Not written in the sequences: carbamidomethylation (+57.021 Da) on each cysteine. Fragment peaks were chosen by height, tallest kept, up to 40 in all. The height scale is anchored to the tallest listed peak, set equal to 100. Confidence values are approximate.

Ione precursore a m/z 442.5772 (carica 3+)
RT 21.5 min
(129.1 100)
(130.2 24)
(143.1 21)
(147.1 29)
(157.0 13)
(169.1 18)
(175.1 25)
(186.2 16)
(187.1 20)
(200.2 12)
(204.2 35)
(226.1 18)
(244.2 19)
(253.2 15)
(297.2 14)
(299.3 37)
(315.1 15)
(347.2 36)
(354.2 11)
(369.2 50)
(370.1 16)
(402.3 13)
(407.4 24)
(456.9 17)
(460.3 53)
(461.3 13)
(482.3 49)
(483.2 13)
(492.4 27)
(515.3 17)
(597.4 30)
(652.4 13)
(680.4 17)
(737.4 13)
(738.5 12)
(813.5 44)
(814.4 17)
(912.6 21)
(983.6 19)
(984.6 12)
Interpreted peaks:
175.1 → y1
347.2 → y3
460.3 → y4
597.4 → y5
299.3 → y5^2+
813.5 → y7
407.4 → y7^2+
912.6 → y8
456.9 → y8^2+
983.6 → y9
492.4 → y9^2+
187.1 → a2
461.3 → y4 13C
814.4 → y7 13C
984.6 → y9 13C
Peptide call: VDKAVSEHLATR
Conf.: 99%
Modified residues: none
Intensity explained: 41%
Source protein: 3-isopropylmalate dehydrogenase (leuB, I7G821)
Position in protein: 311-322
Taxon: Mycolicibacterium smegmatis
Neutral mass: 1324.710 Da

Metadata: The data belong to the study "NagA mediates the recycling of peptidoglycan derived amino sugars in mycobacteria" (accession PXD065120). The sample was sourced from Mycolicibacterium smegmatis. Recorded for this sample: material: whole cells; medium: Middlebrook 7H9; time: mid-exponential phase (OD600 0.8); genotype: nagA deletion mutant. The proteins underwent trypsin digestion. Which instrument? Orbitrap Fusion. Fragment masses are of low resolution, good to about 0.5 m/z.